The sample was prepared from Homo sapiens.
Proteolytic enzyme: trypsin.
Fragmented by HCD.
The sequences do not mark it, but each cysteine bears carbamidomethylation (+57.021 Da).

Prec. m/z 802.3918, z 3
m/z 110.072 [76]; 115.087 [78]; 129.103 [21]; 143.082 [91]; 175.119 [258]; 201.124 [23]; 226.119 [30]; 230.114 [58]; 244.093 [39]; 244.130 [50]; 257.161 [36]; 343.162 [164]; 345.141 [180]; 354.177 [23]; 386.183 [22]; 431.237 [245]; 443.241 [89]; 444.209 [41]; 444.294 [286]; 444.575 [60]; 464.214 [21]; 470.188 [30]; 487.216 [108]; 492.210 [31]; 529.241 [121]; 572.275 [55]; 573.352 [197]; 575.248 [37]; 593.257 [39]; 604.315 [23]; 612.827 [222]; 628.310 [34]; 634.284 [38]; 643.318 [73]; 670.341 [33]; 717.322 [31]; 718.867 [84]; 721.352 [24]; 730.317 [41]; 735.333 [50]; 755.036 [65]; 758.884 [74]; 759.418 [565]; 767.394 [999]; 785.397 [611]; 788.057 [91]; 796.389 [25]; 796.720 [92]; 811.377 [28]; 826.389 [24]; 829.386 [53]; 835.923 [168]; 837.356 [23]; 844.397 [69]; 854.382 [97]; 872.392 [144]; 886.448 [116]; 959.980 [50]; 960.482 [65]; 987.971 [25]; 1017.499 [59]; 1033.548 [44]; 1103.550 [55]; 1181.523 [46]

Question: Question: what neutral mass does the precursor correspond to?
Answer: 2404.154 Da = 3 × (m/z − 1.00728).

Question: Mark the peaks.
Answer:
110.072,imm. H
115.087,a1
143.082,b1
175.119,y1
226.119,b2-H2O
230.114,int. TQ
244.093,int. QD
244.130,b2
345.141,int. TQD
354.177,b3-H2O
386.183,int. FTH
431.237,y4
470.188,b4-NH3
487.216,b4
492.210,int. TQDF
529.241,y5-NH3
604.315,y11-NH3^2
612.827,y11^2
634.284,b5
643.318,y6
670.341,y12^2
717.322,b6-H2O
718.867,y13^2
721.352,y19^3
735.333,b6
755.036,y20^3
758.884,y14-NH3^2
767.394,y14^2
796.389,precursor-H2O^3
796.720,precursor-NH3^3
835.923,y15^2
844.397,a7
854.382,b7-H2O
872.392,b7
886.448,y16^2
959.980,y17^2
960.482,y17^2 13C
987.971,b17^2
1017.499,y18^2
1181.523,b10

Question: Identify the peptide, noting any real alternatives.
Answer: (+43.01)-VTQDFTHPPDQSPLRPDAANR 0.99